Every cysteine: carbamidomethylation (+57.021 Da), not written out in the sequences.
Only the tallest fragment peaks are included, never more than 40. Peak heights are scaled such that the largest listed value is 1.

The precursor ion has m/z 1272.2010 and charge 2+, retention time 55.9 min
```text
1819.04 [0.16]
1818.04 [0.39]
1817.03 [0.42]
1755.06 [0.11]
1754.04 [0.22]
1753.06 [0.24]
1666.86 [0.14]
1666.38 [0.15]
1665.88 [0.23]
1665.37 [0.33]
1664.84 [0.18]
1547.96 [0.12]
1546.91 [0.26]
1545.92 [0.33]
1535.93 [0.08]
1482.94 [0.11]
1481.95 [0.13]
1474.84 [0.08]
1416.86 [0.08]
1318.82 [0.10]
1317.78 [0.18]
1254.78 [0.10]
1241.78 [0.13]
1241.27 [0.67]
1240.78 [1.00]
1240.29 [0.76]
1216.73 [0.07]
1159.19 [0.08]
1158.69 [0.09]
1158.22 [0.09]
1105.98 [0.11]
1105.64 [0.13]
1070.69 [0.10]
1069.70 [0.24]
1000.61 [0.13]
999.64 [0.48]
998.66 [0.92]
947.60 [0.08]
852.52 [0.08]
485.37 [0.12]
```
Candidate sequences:
1. VETGVLKPGM[Oxidation]VVTFAPPNLTTEVK, probability 85%
Modified residues: oxidation on M10 | Matched intensity: 40% | Bonds covered: 7 of 23 | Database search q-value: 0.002 | Stretches of unproven order: V1-E2, T3-K7, P8-V11, P16-K24
Peak assignments: {"y9": 998.66, "y9 isotope": 999.64, "y10": 1069.70, "y10 isotope": 1070.69, "y22++": 1158.22, "y11": 1216.73, "y12": 1317.78, "y12 isotope": 1318.82, "y13": 1416.86, "b14": 1474.84, "b15": 1545.92, "b15 isotope": 1546.91, "y17": 1817.03, "y17 isotope": 1818.04}

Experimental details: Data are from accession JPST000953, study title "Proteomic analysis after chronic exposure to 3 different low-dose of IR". Conditions of this sample: organism: Oryzias latipes; material: whole body. The peptides result from digestion with trypsin. The fragment scans are low resolution (about ±0.5 m/z).